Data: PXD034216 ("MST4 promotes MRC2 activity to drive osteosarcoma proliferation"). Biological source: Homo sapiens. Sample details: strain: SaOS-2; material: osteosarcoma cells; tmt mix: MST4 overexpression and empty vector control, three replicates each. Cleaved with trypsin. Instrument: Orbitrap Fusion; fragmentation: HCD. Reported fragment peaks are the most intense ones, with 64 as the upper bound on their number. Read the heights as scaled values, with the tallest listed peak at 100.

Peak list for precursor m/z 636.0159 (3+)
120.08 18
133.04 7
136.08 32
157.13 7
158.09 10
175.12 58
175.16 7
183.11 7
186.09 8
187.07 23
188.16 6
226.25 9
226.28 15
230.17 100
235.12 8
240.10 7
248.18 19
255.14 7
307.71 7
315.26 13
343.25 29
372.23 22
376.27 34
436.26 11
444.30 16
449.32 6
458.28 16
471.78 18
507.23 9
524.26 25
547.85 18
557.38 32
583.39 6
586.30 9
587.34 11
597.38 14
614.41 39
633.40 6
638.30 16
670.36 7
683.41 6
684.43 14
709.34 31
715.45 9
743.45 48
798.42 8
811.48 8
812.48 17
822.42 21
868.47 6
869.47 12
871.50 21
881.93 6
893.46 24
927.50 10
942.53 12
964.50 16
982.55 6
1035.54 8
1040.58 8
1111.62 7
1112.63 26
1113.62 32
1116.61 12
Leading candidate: (tmt)-ITLGEQAAALANPHDR
How sure: 99%
Close rivals: -
Elemental formula: C79[13C]4H137N24[15N]O26 | Monoisotopic mass: 1905.0271 Da | Mass error: -0.7 ppm | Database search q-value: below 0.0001 | Source protein: Probable E3 ubiquitin-protein ligase HERC1 (HERC1, Q15751) | Species: Homo sapiens
Matched peaks: 175.12 [y1], 524.26 [y4], 638.30 [y5], 709.34 [y6], 822.42 [y7], 893.46 [y8], 964.50 [y9], 1035.54 [y10], 343.25 [b1], 444.30 [b2], 557.38 [b3], 614.41 [b4], 743.45 [b5], 871.50 [b6], 158.09 [y1-NH3], 507.23 [y4-NH3], 315.26 [a1], 715.45 [a5], 230.17 [whole tag]